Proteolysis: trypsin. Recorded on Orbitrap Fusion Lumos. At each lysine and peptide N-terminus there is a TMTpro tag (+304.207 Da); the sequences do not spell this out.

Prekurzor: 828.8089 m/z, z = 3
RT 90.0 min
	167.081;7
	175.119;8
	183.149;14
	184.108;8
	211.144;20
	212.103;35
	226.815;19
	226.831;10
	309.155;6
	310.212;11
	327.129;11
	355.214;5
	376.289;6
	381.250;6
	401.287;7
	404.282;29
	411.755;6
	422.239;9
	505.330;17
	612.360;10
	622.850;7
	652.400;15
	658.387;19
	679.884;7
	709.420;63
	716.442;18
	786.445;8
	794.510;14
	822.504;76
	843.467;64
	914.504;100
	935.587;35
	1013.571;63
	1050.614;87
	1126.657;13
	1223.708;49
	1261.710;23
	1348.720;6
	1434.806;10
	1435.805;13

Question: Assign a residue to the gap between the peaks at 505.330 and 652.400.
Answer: For a gap of 147.070, the match is phenylalanine (F), with residue mass 147.068.

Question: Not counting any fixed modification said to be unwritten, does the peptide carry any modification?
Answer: Modifications to report: none.

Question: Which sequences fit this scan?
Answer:
  VTFGLIDPNPLVAGQGAEILR | very high, 99%

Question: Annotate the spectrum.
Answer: 175.119 y1+ | 401.287 y3+ | 658.387 y6+ | 786.445 y7+ | 843.467 y8+ | 422.239 y8++ | 914.504 y9+ | 1013.571 y10+ | 1126.657 y11+ | 1223.708 y12+ | 612.360 y12++ | 1434.806 y14+ | 404.282 b1+ | 505.330 b2+ | 652.400 b3+ | 709.420 b4+ | 822.504 b5+ | 935.587 b6+ | 1050.614 b7+ | 1261.710 b9+ | 376.289 a1+ | 794.510 a5+ | 183.149 PL-CO internal | 184.108 PN-CO internal | 211.144 PL internal | 212.103 PN internal | 309.155 PNP internal | 310.212 PLV internal | 327.129 DPN internal | 381.250 PLVA internal | 1435.805 y14+ 13C

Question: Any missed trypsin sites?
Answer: No missed cleavages.

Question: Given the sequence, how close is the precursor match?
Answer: Calculated m/z: 828.8097; error: -1.0 ppm.